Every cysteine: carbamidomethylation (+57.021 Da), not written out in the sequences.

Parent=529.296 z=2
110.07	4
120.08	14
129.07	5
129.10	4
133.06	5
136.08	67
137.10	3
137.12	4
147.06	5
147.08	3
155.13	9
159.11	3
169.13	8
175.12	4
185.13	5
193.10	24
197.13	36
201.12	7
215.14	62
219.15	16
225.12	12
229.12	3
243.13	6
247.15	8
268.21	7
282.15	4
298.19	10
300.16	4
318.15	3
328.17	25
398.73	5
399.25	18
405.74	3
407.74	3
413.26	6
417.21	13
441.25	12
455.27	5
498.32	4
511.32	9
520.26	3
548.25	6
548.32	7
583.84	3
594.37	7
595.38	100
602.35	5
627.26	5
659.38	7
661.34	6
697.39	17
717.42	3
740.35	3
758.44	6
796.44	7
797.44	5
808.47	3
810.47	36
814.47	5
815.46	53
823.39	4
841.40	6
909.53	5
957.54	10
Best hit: EIGYPVMIK[+8.0142], 99%
Modifications: a heavy SILAC label on K9
Monoisotopic mass: 1056.5769 Da
Share of listed intensity explained: 61%
Backbone bonds with an ion: 7 of 8
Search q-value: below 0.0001
Source protein: Propionyl-CoA carboxylase alpha chain, mitochondrial (PCCA, P05165)
Position in protein: 211-219
Species: Homo sapiens
Observed mass: 1056.577 Da
Peak assignments: 136.08: immonium Y | 137.12: y1-H2O | 155.13: y1 | 169.13: internal-PV-CO | 197.13: internal-PV | 215.14: a2 | 225.12: b2-H2O | 243.13: b2 | 268.21: y2 | 282.15: b3-H2O | 298.19: y5++ | 300.16: b3 | 318.15: internal-GYP | 328.17: internal-PVM | 399.25: y3 | 417.21: internal-GYPV | 441.25: internal-PVMI | 498.32: y4 | 595.38: y5 | 758.44: y6 | 815.46: y7

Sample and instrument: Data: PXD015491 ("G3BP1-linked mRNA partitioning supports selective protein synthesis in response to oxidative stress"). The sample was obtained from Homo sapiens. Experimental condition: strain: PC-3; material: cells; extract: streptavidin pull-down of APEX-biotinylated proteins; silac mix: light empty-vector APEX control and heavy APEX-G3BP1. Digestion: trypsin. Which instrument and fragmentation? Orbitrap Fusion Lumos and HCD.